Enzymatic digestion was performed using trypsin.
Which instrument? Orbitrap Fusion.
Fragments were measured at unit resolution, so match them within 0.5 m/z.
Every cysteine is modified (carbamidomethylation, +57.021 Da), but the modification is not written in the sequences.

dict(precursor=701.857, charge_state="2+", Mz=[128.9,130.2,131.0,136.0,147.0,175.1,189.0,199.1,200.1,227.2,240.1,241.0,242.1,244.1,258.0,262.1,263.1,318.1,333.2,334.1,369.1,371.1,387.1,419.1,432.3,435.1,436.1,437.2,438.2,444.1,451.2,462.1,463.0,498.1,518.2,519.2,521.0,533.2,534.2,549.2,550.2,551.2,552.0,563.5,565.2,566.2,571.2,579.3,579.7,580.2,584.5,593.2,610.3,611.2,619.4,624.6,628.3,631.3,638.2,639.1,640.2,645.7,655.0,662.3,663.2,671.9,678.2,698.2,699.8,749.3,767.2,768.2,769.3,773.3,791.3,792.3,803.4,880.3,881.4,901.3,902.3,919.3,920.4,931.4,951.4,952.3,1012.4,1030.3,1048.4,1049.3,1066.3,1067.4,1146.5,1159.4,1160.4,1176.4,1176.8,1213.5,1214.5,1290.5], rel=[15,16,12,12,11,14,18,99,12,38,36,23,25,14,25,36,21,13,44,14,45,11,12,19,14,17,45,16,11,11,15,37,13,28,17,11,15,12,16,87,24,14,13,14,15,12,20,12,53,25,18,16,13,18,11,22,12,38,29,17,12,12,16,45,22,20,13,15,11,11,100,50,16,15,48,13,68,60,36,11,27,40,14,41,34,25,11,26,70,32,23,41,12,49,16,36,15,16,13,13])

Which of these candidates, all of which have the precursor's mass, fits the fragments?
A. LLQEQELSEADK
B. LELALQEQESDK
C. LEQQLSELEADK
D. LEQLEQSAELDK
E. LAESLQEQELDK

Final answer: A, LLQEQELSEADK.

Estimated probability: 99%
Peak identities:
y(1) 147.0
a(2) 199.1
b(2) 227.2
y(2)-18 244.1
y(2) 262.1
y(3) 333.2
y(4)-18 444.1
y(4) 462.1
y(4)+i 463.0
y(5) 549.2
y(5)+i 550.2
y(6) 662.3
y(6)+i 663.2
y(7)-18 773.3
y(7) 791.3
y(7)+i 792.3
y(8)-18 901.3
y(8)-17 902.3
y(8) 919.3
y(8)+i 920.4
y(9) 1048.4
y(9)+i 1049.3
y(10) 1176.4